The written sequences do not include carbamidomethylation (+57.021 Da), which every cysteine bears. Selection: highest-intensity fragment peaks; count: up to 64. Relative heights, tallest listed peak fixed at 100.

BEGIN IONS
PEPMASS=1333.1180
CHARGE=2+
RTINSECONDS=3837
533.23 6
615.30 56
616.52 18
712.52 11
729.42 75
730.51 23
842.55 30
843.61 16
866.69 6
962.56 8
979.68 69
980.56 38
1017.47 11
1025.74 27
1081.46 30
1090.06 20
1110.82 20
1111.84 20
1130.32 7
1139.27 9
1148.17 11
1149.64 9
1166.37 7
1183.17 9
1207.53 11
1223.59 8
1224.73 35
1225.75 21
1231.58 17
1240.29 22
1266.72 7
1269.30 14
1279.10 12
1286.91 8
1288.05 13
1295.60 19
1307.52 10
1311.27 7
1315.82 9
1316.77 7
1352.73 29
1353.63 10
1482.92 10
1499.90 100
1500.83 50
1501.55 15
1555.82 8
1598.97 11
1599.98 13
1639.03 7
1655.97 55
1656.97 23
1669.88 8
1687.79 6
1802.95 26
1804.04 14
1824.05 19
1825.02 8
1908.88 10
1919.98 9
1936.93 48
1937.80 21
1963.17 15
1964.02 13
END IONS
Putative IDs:
1. SVNADESCFGVFQNMHINPFPVR - very strong, 99%
Modifications: only the fixed ones | Calculated monoisotopic mass: 2664.2213 Da | Bonds covered: 16 of 22 | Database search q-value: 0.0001 | Protein match: Aminotransferase class I/classII large domain-containing protein (Tb10.70.4120, Q38BR5) | Position in protein: 24-46
Peak assignments: y5 at 615.30, y6-NH3 at 712.52, y6 at 729.42, y6 M+1 at 730.51, y7 at 842.55, y7 M+1 at 843.61, y8-NH3 at 962.56, y8 at 979.68, y8 M+1 at 980.56, y17++ at 1025.74, y18++ at 1090.06, y9 at 1110.82, b11 at 1166.37, y20++ at 1183.17, y10 at 1224.73, y10 M+1 at 1225.75, y21++ at 1240.29, b12-H2O at 1295.60, y11 at 1352.73, y11 M+1 at 1353.63, y12 at 1499.90, y12 M+1 at 1500.83, b14 at 1555.82, y13 at 1598.97, y13 M+1 at 1599.98, y14-NH3 at 1639.03, y14 at 1655.97, y14 M+1 at 1656.97, y15 at 1802.95, y15 M+1 at 1804.04, a17 at 1908.88, b17-NH3 at 1919.98, b17 at 1936.93, b17 M+1 at 1937.80, y16 at 1963.17, y16 M+1 at 1964.02

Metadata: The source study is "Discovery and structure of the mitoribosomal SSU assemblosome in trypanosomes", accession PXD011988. Organism: Trypanosoma brucei brucei TREU927. The sample: strain: TREU927; material: affinity-purified mitoribosomal small subunit assembly intermediate. Peptides were produced with trypsin as the protease. The mass spectrometer was LTQ Orbitrap Elite. Expect fragment mass errors of up to 0.5 m/z.